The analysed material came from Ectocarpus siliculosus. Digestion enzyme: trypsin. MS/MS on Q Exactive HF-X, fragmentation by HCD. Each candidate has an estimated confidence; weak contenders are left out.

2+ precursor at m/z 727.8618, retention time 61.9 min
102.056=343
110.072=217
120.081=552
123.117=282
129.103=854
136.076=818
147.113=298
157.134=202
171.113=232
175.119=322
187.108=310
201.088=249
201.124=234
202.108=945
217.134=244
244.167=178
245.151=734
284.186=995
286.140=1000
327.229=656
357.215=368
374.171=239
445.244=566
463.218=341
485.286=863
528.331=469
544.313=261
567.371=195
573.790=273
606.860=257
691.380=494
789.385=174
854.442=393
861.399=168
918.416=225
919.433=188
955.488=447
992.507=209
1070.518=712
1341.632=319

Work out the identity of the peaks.
* 147.11 = y1 +K
* 244.17 = y2 +P
* 445.24 = y5 +GSG
* 544.31 = y6 +V
* 691.38 = y7 +F
* 854.44 = y8 +Y
* 955.49 = y9 +T
* 1070.52 = y10 +D
* 1341.63 = y13 +GDV
* 171.11 = b2 +IG
* 286.14 = b3 +D
* 129.10 = y1-H2O
* 120.08 = Imm-F
* 136.08 = Imm-Y

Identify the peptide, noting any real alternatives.
IGDVDTYFVGSGPK
Certainty: 99%

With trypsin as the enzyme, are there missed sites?
Zero.